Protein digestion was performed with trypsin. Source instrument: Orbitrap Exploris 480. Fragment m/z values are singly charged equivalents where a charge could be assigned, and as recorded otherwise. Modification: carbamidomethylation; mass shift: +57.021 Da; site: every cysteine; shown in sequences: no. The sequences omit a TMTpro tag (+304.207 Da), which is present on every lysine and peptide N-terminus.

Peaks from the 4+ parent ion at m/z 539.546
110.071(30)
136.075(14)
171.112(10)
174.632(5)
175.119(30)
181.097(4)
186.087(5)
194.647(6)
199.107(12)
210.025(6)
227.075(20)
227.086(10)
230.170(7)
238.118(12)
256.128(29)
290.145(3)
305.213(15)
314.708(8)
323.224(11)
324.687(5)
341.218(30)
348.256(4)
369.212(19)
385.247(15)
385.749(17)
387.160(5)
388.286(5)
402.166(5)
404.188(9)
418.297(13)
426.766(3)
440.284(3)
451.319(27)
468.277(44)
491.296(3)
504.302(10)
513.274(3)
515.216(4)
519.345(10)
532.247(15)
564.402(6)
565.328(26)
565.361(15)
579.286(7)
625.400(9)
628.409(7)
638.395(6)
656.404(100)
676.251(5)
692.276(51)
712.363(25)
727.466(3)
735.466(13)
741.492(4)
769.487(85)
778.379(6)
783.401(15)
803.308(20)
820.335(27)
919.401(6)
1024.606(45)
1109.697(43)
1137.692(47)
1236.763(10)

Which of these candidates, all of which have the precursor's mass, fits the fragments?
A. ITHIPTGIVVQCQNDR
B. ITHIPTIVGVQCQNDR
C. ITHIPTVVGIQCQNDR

It's A: ITHIPTGIVVQCQNDR. Matches among the b and y ions: 15 for A, 13 for B and 11 for C.

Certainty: secure, 99%
Fragment annotation:
immonium H	110.071
internal GI	171.112
y1	175.119
internal PT-18	181.097
internal PT	199.107
internal PTG-18	238.118
internal PTG	256.128
y2	290.145
cleaved tag	305.213
internal IPTG	369.212
b4(2+)	385.247
y3-17	387.160
y3	404.188
b1	418.297
internal IVVQ	440.284
internal PTGIV	468.277
y4-17	515.216
b2	519.345
y4	532.247
a3	628.409
b3-18	638.395
b3	656.404
y5	692.276
a4	741.492
b4	769.487
y6-17	803.308
y6	820.335
y7	919.401
b7	1024.606
a8	1109.697
b8	1137.692
b9	1236.763